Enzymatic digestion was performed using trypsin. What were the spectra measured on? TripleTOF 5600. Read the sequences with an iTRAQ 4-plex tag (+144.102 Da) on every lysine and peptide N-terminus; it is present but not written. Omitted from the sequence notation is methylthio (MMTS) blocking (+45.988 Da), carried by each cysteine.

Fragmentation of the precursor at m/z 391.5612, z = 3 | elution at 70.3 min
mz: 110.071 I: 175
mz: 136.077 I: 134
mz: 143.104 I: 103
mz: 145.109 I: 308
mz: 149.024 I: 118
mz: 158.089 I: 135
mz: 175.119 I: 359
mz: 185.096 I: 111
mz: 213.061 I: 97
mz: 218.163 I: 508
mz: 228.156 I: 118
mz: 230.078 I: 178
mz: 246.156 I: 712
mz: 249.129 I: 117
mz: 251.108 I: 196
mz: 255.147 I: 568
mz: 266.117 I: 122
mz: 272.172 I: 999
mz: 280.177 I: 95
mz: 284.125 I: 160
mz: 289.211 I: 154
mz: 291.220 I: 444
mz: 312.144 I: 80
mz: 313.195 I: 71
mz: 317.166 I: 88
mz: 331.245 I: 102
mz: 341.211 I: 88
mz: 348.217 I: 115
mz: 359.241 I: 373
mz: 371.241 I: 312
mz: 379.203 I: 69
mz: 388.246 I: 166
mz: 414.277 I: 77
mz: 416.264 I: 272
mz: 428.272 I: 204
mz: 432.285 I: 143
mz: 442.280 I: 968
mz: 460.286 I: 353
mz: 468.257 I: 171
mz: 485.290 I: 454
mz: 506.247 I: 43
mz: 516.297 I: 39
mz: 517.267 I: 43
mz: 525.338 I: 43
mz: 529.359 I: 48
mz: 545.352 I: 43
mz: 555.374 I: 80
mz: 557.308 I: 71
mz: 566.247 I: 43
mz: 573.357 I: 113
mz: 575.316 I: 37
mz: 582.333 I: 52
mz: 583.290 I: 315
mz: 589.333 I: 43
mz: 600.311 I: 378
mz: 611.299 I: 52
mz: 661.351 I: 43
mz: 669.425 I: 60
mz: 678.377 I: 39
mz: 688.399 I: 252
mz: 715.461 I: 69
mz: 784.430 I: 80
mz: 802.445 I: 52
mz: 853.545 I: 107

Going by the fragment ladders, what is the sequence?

Given a precursor m/z of 391.5612 and a charge of 3+, the neutral mass equals 1171.662 Da.

Stepping through the y ions from the C-terminus, beginning from water plus a proton (19.018):
y1 175.119: +156.101 = R
y2 272.172: +97.053 = P
y3 371.241: +99.069 = V
y4 485.290: +114.049 = N
y5 600.311: +115.021 = D
Last y ion to whole peptide (MH+): 572.36 = a gap that this step does not resolve

The b series goes from the N-terminus, and its starting value is a proton (1.007):
b1 246.156: +245.149 = T with the terminal +144.10
b2 359.241: +113.085 = L/I
b3 460.286: +101.045 = T
b5 688.399: +228.113 = a gap that may be D + L/I, or E + V, or M + P (this step gives no order)
b6 802.445: +114.046 = N
From the last b ion to the whole peptide (MH+ - H2O): 352.21 = a gap that this step does not resolve

b 460.286 plus y 600.311 differs from the neutral mass plus two protons by 113.08 = L/I

The peptide in the match is TLTLDNVPR, at 1171.668 Da by calculation. The masses do not tell L from I, so that choice is not read from the ladders.

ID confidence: firm
Assigned peaks: 175.119 = y(1); 272.172 = y(2); 371.241 = y(3); 485.290 = y(4); 600.311 = y(5); 246.156 = b(1); 359.241 = b(2); 460.286 = b(3); 688.399 = b(5); 802.445 = b(6); 158.089 = y(1)-NH3; 255.147 = y(2)-NH3; 468.257 = y(4)-NH3; 583.290 = y(5)-NH3; 442.280 = b(3)-H2O; 784.430 = b(6)-H2O; 218.163 = a(1); 331.245 = a(2); 230.078 = int. DN; 145.109 = whole tag